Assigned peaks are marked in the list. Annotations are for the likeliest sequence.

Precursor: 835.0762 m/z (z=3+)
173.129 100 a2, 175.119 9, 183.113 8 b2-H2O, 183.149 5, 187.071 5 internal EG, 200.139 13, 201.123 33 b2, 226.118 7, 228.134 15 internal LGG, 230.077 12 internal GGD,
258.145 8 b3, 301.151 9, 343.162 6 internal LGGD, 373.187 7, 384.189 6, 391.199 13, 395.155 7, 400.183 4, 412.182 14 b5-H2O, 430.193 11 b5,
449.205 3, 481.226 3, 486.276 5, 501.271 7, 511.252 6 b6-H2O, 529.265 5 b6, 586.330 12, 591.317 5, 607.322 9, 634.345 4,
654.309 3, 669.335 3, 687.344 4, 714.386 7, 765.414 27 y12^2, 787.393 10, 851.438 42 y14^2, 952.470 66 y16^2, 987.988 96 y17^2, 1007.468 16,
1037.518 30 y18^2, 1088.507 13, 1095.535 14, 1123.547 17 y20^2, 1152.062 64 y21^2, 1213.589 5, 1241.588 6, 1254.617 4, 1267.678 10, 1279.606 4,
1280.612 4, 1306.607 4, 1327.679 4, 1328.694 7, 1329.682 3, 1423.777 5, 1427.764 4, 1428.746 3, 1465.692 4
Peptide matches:
* SLGGDVASDGDFLIFEGNRYSRK (prob. 90%)
Molecular formula: C109H167N31O37
Mass error: -2.9 ppm
Cleavages seen: 7 of 22
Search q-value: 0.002
Species: Mus musculus
Observed mass: 2502.207 Da

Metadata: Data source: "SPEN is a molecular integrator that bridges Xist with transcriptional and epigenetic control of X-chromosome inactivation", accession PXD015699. The sample was taken from Mus musculus. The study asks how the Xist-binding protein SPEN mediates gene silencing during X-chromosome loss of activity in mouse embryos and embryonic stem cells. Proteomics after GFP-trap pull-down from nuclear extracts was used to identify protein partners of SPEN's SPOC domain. Conditions of this sample: material: nuclear extract; extract: GFP-trap immunoprecipitate. The enzyme used for digestion was trypsin. For these measurements the instrument was Q Exactive HF-X and fragmentation was done by HCD.